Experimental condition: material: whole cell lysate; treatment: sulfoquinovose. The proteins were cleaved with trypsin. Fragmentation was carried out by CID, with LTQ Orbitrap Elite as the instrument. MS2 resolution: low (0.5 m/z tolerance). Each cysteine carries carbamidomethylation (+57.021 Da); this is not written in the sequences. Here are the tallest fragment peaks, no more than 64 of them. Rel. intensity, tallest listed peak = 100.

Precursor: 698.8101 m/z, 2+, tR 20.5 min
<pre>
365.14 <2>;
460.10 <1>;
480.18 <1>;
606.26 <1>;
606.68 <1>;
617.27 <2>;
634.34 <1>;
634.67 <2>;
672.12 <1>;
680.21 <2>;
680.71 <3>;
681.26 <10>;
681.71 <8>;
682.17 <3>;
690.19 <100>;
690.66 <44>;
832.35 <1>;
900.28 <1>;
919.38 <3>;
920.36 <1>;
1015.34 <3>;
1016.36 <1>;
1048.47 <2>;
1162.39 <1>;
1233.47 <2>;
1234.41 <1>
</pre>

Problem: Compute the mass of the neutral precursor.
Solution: With 1.00728 as the proton mass, (m/z − 1.00728) × 2 = 1395.606 Da.

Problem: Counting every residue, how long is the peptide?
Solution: 12 amino acid residues.

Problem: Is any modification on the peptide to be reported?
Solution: No reportable modification.

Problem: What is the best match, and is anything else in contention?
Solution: QGYESNTHDFAK [high]

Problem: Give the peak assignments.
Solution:
365.14 y3
460.10 b4-18
480.18 y4
617.27 y5
690.19 precursor-18^2
690.66 precursor-17^2
919.38 y8
920.36 y8 M+1
1015.34 b9-17
1016.36 b9-17 M+1
1233.47 b11-17
1234.41 b11-17 M+1